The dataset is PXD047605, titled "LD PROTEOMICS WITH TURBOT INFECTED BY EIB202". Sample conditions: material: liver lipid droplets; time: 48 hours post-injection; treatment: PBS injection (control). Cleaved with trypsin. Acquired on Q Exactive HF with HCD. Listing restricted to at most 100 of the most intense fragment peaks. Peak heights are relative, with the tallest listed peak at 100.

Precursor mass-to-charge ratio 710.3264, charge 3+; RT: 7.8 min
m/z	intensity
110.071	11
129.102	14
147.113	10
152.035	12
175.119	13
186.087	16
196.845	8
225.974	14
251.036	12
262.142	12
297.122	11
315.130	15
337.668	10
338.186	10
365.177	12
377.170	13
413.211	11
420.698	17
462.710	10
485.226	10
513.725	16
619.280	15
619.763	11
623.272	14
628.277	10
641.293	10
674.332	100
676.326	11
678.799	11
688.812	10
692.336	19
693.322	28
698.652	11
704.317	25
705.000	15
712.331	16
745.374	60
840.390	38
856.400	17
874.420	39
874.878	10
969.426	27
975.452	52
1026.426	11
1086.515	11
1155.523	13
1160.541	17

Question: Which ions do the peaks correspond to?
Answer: y1 at 147.113, y2 at 262.142, y3 at 377.170, y6 at 674.332, y6²⁺ at 337.668, y7 at 745.374, y8 at 874.420, y9 at 975.452, y11 at 1160.541, b3 at 338.186, b6 at 641.293, b7 at 712.331, b8 at 840.390, b8²⁺ at 420.698, b9 at 969.426, b9²⁺ at 485.226, b10²⁺ at 513.725, b12²⁺ at 628.277, y1-H2O at 129.102, y8-H2O at 856.400, y10-NH3 at 1086.515, b6-H2O at 623.272, b12-H2O²⁺ at 619.280, b12-NH3²⁺ at 619.763, precursor-H2O³⁺ at 704.317, internal GQ at 186.087, internal QEG-H2O at 297.122, internal QEG at 315.130, imm(H) at 110.071

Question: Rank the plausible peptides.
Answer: VTHESSAQEGQTEAPSLDDK [0.99]

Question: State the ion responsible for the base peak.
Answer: Ion y6 is the peak at m/z 674.332: the last 6 residues (PSLDDK), charge 1+.